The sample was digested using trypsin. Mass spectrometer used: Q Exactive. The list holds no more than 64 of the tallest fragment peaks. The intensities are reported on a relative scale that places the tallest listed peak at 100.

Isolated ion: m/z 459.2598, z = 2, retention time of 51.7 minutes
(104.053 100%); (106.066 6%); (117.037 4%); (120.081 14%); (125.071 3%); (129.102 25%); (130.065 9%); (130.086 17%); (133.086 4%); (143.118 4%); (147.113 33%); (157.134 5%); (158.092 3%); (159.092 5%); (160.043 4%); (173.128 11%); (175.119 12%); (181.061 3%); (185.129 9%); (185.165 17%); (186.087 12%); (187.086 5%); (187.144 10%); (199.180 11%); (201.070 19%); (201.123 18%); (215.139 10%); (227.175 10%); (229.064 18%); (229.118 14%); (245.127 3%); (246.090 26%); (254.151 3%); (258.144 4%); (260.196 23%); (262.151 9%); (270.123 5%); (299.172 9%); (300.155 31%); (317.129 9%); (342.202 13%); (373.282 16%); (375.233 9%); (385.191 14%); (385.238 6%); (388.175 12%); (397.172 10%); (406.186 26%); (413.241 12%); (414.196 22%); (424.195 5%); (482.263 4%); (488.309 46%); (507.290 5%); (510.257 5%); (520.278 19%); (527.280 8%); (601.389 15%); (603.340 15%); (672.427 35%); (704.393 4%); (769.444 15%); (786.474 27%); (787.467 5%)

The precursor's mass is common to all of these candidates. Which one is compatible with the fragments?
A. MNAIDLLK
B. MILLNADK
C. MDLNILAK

A fits best. Matched fragment ions of the b and y series: 9 for A, 3 for B and 2 for C.

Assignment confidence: 99%
Interpreted peaks: 147.113 -> y1; 260.196 -> y2; 373.282 -> y3; 488.309 -> y4; 601.389 -> y5; 672.427 -> y6; 786.474 -> y7; 246.090 -> b2; 317.129 -> b3; 129.102 -> y1-18; 130.086 -> y1-17; 769.444 -> y7-17; 229.064 -> b2-17; 157.134 -> int AI-28; 158.092 -> int NA-28; 185.129 -> int AI; 186.087 -> int NA; 199.180 -> int LL-28; 201.123 -> int ID-28; 227.175 -> int LL; 229.118 -> int ID; 299.172 -> int NAI; 300.155 -> int AID; 342.202 -> int IDL; 413.241 -> int AIDL; 414.196 -> int NAID; 104.053 -> M immonium